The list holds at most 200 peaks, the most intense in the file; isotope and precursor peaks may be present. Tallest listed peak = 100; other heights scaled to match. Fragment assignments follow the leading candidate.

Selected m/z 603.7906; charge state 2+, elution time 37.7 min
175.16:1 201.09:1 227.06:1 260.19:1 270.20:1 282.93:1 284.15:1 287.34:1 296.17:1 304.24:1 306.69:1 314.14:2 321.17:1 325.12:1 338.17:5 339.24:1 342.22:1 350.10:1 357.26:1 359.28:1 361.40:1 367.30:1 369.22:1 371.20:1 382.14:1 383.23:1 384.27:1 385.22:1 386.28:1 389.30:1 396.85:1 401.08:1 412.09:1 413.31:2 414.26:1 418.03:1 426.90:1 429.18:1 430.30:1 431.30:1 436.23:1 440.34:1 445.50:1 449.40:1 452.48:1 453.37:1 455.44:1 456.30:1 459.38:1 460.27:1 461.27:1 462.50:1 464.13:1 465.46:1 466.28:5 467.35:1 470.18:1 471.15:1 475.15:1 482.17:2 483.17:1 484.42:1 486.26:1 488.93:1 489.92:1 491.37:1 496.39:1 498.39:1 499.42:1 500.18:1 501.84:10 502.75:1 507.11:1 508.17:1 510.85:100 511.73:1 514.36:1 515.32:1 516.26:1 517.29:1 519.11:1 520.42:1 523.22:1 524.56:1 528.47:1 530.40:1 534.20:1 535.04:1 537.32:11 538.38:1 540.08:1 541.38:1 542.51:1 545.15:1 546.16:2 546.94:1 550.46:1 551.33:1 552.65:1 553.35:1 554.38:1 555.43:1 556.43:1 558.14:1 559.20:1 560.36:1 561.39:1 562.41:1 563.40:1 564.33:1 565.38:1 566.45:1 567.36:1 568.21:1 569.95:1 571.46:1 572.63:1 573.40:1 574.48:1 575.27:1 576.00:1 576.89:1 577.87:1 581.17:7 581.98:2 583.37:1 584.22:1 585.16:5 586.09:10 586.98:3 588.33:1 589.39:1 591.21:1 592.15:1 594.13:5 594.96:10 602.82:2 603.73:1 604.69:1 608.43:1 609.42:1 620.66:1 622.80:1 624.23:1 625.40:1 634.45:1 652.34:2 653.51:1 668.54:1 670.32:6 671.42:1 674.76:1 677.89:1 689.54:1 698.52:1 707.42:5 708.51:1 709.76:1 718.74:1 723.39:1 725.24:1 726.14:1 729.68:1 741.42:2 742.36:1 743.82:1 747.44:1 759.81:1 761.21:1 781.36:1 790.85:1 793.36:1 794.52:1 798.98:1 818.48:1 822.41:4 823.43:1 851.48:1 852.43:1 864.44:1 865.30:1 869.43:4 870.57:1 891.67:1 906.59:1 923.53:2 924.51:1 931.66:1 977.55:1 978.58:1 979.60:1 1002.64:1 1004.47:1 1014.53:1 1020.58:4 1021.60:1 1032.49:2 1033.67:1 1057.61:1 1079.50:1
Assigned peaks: y2 at 338.17, y3 at 466.28, y4 at 537.32, y6 at 707.42, y7 at 822.41, y8 at 923.53, y9 at 1020.58, y9^2+ at 510.85, b7 at 670.32, b8 at 741.42, b9 at 869.43, b10 at 1032.49, y9-18^2+ at 501.84, b5-18 at 482.17, b6-18 at 581.17, b7-18 at 652.34, precursor-18^2+ at 594.96, y3 M+1 at 467.35, b5-18 M+1 at 483.17, y4 M+1 at 538.38, b6-18 M+1 at 581.98, b7-18 M+1 at 653.51, b7 M+1 at 671.42, y6 M+1 at 708.51, b8 M+1 at 742.36, y7 M+1 at 823.43, b9 M+1 at 870.57, y8 M+1 at 924.51, y9 M+1 at 1021.60, b10 M+1 at 1033.67
Top hit: DAPTDVAAQYR
Match probability: 99%
Other contenders: none
Molecular formula: C51H79N15O19

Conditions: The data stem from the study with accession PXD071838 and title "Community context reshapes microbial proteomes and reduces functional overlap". The digesting enzyme was trypsin. The peptide ions were fragmented by CID. Expect fragment mass errors of up to 0.5 m/z.